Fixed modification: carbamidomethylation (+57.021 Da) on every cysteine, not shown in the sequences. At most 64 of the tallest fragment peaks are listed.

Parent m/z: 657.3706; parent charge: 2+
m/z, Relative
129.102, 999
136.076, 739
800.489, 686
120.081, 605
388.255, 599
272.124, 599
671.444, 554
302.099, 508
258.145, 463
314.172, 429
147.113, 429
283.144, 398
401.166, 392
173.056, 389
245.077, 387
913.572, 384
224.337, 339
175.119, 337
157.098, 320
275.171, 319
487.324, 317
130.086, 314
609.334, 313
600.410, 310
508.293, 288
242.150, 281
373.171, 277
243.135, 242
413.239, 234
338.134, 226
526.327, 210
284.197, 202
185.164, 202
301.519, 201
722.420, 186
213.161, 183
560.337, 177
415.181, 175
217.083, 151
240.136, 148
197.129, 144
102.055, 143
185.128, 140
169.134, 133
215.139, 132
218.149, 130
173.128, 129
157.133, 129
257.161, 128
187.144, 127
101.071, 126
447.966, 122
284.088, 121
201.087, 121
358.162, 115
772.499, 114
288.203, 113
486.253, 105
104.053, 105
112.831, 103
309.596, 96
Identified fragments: 147.11 (y1); 275.17 (y2); 388.26 (y3); 487.32 (y4); 600.41 (y5); 671.44 (y6); 800.49 (y7); 913.57 (y8); 157.10 (b2); 272.12 (b3); 401.17 (b4); 130.09 (y1-NH3); 257.16 (y2-H2O); 258.15 (y2-NH3); 129.10 (a2); 373.17 (a4); 284.09 (int. GDE-H2O); 284.20 (int. ALV); 302.10 (int. GDE); 314.17 (int. IEA); 358.16 (int. DEI); 413.24 (int. EALV); 415.18 (int. GDEI); 101.07 (Q immonium); 102.06 (E immonium)
Hits:
* VGDEIEALVLQK, near certain, 99%
Modified residues: none | Chemical formula: C58H100N14O20 | Theoretical neutral mass: 1312.7238 Da | Matched intensity: 54% | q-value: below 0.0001 | Source protein: 30S ribosomal protein S1 (rpsA, A0ABY6I3I2) | Protein positions: 85-96 | Precursor neutral mass: 1312.727 Da | Stretches of unproven order: V1-G2

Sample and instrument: The sample analysed here came from Streptomyces peucetius subsp. caesius. Protein cleavage by trypsin. Peptides were fragmented with HCD and the spectra were recorded on Q Exactive HF.